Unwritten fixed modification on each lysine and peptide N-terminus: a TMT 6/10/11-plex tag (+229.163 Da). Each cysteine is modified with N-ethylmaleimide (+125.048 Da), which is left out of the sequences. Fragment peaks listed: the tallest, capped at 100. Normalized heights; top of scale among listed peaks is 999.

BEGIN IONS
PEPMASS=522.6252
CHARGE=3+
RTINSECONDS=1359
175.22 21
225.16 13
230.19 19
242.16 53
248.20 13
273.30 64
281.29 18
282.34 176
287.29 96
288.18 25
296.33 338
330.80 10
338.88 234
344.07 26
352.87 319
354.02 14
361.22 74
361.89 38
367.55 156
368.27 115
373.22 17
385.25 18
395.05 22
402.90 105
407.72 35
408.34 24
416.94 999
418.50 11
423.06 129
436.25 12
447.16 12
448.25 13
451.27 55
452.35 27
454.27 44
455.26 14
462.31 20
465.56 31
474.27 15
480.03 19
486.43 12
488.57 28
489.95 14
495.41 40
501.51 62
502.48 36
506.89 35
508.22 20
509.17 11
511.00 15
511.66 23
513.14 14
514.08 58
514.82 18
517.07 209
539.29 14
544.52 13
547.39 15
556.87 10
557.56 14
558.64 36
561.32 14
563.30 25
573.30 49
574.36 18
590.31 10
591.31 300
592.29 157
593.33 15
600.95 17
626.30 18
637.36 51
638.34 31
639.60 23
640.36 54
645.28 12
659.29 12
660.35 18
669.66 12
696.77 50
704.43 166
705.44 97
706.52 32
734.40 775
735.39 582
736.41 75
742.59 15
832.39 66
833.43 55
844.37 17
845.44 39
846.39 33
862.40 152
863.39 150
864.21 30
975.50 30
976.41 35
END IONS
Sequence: HSHIQPWYLR [99%]
Elemental formula: C71[13C]4H109N20[15N]O16
Monoisotopic mass: 1564.8466 Da
Error: +4.6 ppm
Backbone bonds with an ion: 7 of 9
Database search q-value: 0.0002
Protein: Prostaglandin E synthase 2 (Ptges2, Q8BWM0)
Residues: 355-364
Organism: Mus musculus
Observed mass: 1564.854 Da
Order not shown by the fragments: H1-S2, Y8-L9
Explained peaks: 175.22 y1 | 287.29 b3-18(2+) | 296.33 b3(2+) | 352.87 b4(2+) | 367.55 y5(2+) | 416.94 b5(2+) | 451.27 y3 | 454.27 b2 | 455.26 b2 M+1 | 563.30 a3 | 573.30 b3-18 | 574.36 b3-18 M+1 | 591.31 b3 | 592.29 b3 M+1 | 637.36 y4 | 704.43 b4 | 705.44 b4 M+1 | 734.40 y5 | 832.39 b5 | 845.44 y6-17 | 862.40 y6 | 975.50 y7

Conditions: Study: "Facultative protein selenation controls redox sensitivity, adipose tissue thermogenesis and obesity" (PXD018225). Sample source (organism): Mus musculus. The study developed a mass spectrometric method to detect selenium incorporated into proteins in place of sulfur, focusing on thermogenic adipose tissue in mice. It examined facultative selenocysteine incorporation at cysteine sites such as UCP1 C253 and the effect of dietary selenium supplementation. The proteins had been digested by trypsin. MS instrument: LTQ Orbitrap Velos | fragmentation: CID. Fragment m/z values are accurate only to about 0.5.